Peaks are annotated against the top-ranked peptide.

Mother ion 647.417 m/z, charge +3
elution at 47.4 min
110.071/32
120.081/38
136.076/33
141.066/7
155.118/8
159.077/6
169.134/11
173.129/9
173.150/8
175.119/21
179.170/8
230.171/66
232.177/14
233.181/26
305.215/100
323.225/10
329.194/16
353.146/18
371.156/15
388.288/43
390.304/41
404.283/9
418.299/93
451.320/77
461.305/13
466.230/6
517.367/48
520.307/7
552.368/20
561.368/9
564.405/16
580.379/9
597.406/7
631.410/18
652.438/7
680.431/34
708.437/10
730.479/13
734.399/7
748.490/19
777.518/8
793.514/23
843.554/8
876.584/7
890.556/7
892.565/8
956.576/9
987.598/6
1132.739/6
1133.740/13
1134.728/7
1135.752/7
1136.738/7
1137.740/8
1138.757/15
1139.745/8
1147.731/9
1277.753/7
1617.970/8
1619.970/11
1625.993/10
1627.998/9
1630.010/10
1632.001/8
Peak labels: 136.08 [Y immonium], 305.22 [tag ion], 390.30 [a1], 418.30 [b1], 451.32 [y1], 517.37 [b2], 652.44 [a3], 680.43 [b3], 793.51 [b4], 956.58 [b5], 1147.73 [y4]
Proposed sequence: (tmtpro)-IVYLYTK(tmtpro)K(tmtpro)
Certainty: 0.98
Calculated mass: 1939.2328 Da
Share of listed intensity explained: 40%
Backbone bonds with an ion: 6 of 7
Taxon: Homo sapiens
Stretches of unproven order: T6-K7

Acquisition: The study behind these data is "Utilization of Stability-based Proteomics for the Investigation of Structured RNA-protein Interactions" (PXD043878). Sample source (organism): Homo sapiens. The sample: strain: LNCaP; material: nuclear lysate. Peptides were produced with trypsin as the protease. Setup: Orbitrap Exploris 480, HCD.